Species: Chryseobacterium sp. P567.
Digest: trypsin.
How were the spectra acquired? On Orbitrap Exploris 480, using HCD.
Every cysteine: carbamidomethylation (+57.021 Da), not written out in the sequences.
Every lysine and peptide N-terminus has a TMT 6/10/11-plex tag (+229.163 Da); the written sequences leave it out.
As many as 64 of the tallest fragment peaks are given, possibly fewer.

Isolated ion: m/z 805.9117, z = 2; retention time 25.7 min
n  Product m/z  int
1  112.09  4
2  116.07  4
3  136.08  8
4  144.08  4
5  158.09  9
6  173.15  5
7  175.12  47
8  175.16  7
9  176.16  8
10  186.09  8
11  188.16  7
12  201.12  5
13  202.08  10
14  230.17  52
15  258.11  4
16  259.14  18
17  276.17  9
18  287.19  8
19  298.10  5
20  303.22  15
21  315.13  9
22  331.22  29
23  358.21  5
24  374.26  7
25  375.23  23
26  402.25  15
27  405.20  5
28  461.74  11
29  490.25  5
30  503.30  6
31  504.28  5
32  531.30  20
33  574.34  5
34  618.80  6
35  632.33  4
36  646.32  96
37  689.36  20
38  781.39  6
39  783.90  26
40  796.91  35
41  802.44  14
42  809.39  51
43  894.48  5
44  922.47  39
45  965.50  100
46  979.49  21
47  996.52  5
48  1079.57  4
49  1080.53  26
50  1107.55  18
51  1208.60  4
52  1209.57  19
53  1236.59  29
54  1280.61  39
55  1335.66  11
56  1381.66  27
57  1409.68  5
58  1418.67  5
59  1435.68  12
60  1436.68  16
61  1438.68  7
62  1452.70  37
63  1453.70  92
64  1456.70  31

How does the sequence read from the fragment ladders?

Neutral precursor mass: 1609.809 Da, from m/z 805.9117 at charge 2+.

We read the y series from the C-terminus, starting from water plus a proton (19.018):
y1 175.12: +156.10 = R
y2 276.17: +101.05 = T
y3 375.23: +99.06 = V
y4 504.28: +129.05 = E
y5 632.33: +128.05 = Q
y6 689.36: +57.03 = G
y7 802.44: +113.08 = L/I
y8 965.50: +163.06 = Y
y9 1080.53: +115.03 = D
y10 1209.57: +129.04 = E
y11 1280.61: +71.04 = A
Step from the final y ion to the whole peptide (MH+): 330.21 = T with the terminal +229.16

b ions in order from the N-terminus, measured from a proton (1.007):
b1 331.22: +330.21 = T with the terminal +229.16
b2 402.25: +71.03 = A
b3 531.30: +129.05 = E
b4 646.32: +115.02 = D
b5 809.39: +163.07 = Y
b6 922.47: +113.08 = L/I
b7 979.49: +57.02 = G
b8 1107.55: +128.06 = Q
b9 1236.59: +129.04 = E
b10 1335.66: +99.07 = V
Whole peptide (MH+, less water) minus the last b ion: 257.15 = a gap (could be R + T, in either order)

Matched to TAEDYLGQEVTR, 1609.815 Da calc. The steps do not tell L from I, so the letters chosen there are not shown by the ladders.

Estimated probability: 99%
Matched peaks: imm(R-NH3) = 112.09; imm(Y) = 136.08; y1-NH3 = 158.09; y1 = 175.12; internal GQ = 186.09; internal VT = 201.12; whole tag = 230.17; internal QE = 258.11; y2-NH3 = 259.14; y2 = 276.17; a1 = 303.22; internal GQE = 315.13; b1 = 331.22; y3-NH3 = 358.21; a2 = 374.26; y3 = 375.23; b2 = 402.25; a3 = 503.30; y4 = 504.28; b3 = 531.30; y5 = 632.33; b4 = 646.32; y6 = 689.36; a5 = 781.39; precursor-H2O^2 = 796.91; y7 = 802.44; b5 = 809.39; a6 = 894.48; b6 = 922.47; y8 = 965.50; b7 = 979.49; y9 = 1080.53; b8 = 1107.55; a9 = 1208.60; y10 = 1209.57; b9 = 1236.59; y11 = 1280.61; b10 = 1335.66